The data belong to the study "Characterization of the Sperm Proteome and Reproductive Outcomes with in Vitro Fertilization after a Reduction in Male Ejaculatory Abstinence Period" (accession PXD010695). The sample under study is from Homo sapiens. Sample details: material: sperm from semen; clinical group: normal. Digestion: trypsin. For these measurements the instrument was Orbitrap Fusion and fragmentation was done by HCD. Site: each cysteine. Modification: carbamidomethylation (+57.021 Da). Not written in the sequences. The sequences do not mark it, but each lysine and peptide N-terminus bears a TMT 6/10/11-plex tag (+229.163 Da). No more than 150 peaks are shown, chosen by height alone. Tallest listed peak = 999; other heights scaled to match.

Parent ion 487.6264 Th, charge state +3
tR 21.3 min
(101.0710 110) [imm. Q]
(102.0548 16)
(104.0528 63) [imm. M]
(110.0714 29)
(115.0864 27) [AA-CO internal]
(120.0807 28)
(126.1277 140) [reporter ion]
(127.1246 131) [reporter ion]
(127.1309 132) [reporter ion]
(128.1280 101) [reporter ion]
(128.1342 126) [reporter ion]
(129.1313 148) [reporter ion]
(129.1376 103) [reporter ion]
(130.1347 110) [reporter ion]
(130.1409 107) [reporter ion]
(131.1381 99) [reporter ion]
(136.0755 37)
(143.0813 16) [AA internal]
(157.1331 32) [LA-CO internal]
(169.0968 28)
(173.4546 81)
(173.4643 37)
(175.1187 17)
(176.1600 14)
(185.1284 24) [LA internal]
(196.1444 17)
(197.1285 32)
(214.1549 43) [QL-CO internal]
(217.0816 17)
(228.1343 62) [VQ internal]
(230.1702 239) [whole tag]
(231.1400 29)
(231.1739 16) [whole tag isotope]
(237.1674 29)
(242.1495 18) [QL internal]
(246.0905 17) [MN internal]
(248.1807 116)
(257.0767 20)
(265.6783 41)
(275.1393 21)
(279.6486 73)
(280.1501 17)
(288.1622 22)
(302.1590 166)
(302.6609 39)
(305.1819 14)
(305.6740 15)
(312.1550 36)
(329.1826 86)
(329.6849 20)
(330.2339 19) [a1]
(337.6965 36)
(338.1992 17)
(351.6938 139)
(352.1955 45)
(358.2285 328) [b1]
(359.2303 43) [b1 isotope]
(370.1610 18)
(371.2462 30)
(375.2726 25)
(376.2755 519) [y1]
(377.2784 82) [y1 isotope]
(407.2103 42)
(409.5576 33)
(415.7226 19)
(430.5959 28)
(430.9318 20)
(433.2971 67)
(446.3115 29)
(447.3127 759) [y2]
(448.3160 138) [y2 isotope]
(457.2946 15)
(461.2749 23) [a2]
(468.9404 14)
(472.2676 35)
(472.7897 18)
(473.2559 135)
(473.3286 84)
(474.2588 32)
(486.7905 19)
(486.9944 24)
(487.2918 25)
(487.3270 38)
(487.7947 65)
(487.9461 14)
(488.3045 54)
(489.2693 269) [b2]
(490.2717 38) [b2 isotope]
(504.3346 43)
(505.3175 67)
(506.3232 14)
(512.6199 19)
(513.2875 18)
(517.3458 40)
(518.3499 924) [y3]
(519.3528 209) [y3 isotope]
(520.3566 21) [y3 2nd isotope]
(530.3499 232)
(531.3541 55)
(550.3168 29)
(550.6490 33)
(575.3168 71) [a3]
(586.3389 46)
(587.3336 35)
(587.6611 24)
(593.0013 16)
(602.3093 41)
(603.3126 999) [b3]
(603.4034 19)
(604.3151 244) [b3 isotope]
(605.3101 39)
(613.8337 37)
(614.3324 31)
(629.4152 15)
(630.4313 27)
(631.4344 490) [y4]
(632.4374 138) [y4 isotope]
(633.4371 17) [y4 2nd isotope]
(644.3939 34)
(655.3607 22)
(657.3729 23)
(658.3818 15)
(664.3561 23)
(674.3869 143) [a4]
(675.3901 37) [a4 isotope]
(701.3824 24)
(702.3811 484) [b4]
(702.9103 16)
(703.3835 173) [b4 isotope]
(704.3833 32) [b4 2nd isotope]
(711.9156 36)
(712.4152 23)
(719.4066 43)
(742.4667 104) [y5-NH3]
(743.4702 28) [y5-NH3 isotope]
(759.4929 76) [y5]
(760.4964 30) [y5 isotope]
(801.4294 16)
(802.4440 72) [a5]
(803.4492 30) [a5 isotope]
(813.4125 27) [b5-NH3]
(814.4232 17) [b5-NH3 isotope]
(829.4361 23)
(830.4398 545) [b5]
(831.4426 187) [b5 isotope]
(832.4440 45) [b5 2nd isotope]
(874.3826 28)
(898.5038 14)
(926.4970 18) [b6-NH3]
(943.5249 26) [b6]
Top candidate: QMNVQLAAK
Reliability: 0.99
Modifications: only the fixed ones
Elemental formula: C58[13C]8H115N15[15N]2O17S
Error: -0.9 ppm
Bond coverage: 8 of 8
Taxon: Homo sapiens
Observed mass: 1459.857 Da
Order not fixed by the main ion series: none